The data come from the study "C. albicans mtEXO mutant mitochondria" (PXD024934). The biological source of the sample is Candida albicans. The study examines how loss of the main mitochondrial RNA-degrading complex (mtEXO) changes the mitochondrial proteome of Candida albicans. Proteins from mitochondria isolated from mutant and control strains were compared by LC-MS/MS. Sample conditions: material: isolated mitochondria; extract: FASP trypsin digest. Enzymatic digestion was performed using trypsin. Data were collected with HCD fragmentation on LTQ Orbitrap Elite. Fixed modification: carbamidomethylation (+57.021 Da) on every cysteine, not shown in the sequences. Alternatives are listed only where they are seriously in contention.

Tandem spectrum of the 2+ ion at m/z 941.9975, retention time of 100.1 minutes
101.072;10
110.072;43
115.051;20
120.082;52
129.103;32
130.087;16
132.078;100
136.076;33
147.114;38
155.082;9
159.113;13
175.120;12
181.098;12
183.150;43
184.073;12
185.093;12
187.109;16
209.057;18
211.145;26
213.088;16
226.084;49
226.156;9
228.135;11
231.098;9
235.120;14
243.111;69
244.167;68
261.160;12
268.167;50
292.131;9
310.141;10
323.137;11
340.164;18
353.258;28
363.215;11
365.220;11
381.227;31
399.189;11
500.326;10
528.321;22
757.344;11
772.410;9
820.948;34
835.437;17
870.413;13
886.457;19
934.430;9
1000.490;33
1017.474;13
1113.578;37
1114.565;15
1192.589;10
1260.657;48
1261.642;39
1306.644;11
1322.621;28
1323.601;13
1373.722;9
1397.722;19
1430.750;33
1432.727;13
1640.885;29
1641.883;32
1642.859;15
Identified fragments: {"immonium Q": 101.07, "immonium H": 110.07, "immonium F": 120.08, "y1-H2O": 129.10, "y1-NH3": 130.09, "immonium Y": 136.08, "y1": 147.11, "int(PL-CO)": 183.15, "int(PL)": 211.15, "b2-NH3": 226.08, "y2-H2O": 226.16, "int(IN)": 228.14, "int(HP)": 235.12, "b2": 243.11, "y2": 244.17, "int(LF)": 261.16, "int(PLG)": 268.17, "b3-NH3": 323.14, "b3": 340.16, "y3-H2O": 363.22, "y3": 381.23, "int(PLGLF)": 528.32, "y6": 772.41, "y14²⁺": 820.95, "y7": 886.46, "y8": 1000.49, "y9": 1113.58, "y10": 1260.66, "y11": 1373.72, "y12": 1430.75, "y14": 1640.89, "y14 isotope": 1641.88}
Match: NQPLGLFINNEYVHPK (0.99)
PTMs: none | Theoretical neutral mass: 1881.9737 Da | Cleavages seen: 12 of 15 | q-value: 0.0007 | Source protein: Aldehyde dehydrogenase (NAD(P)(+)) (ALD5, A0A1D8PGT5) | Peptide ends: one end was not made by the enzyme